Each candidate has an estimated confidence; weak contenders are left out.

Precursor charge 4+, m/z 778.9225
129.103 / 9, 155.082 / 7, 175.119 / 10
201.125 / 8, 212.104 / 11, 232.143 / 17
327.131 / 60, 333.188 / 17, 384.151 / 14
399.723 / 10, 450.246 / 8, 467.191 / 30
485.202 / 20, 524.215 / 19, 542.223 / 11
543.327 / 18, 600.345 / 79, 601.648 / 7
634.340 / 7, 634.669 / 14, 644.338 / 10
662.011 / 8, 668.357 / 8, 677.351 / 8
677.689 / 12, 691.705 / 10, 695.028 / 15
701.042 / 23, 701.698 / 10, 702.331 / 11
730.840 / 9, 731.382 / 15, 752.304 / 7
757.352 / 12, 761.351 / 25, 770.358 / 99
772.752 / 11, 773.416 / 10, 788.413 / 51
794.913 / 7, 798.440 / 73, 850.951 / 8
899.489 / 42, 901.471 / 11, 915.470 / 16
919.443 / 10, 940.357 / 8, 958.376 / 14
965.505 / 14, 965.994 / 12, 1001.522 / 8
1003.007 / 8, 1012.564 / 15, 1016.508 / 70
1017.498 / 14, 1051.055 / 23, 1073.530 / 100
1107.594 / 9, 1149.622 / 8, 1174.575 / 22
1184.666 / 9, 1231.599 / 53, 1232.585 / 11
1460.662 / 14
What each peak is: 600.345 is y6, 798.440 is y8 +PT, 399.723 is y8++, 899.489 is y9 +T, 450.246 is y9++, 1012.564 is y10 +I, 1184.666 is y12 +TA, 850.951 is b14++, 915.470 is b15++ +E, 677.351 is b17+++ +VT, 1051.055 is b18++ +A, 701.042 is b18+++, 1107.594 is b19++ +I, 129.103 is y1-H2O, 1149.622 is b20-NH3++, 677.689 is b17+++ iso1
Peptide call: VMERLQNRPDGKYIEVTAITPTPLGEGK (highly likely, 90%)
Modifications: none
Formula: C136H226N38O43S
Theoretical neutral mass: 3111.6387 Da
Protein: Formate--tetrahydrofolate ligase (fhs, A0A8S0VVP6)
Protein's organism: Acididesulfobacillus acetoxydans
Observed mass: 3111.661 Da
Likely also present: PGGDGTGPMGMGPLTGR, 2+, precursor 779.36. Ions: 155.082 is b2, 175.119 is y1, 212.104 is b3, 232.143 is y2, 327.131 is b4, 333.188 is y3, 384.151 is b5, 485.202 is b6, 542.223 is b7, 543.327 is y5, 788.413 is y8, 958.376 is b11, 1016.508 is y10, 1073.530 is y11, 1174.575 is y12, 1231.599 is y13, 1460.662 is y16

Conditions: Sampled organism(s): Acididesulfobacillus acetoxydans. The sample: strain: DSM 29876; material: cells; medium: anoxic basal medium with glycerol and yeast extract; time: mid-exponential phase; treatment: sulfate as electron acceptor (20 mM sulfate). The protease here was trypsin. MS instrument: Orbitrap Exploris 480 | fragmentation: HCD.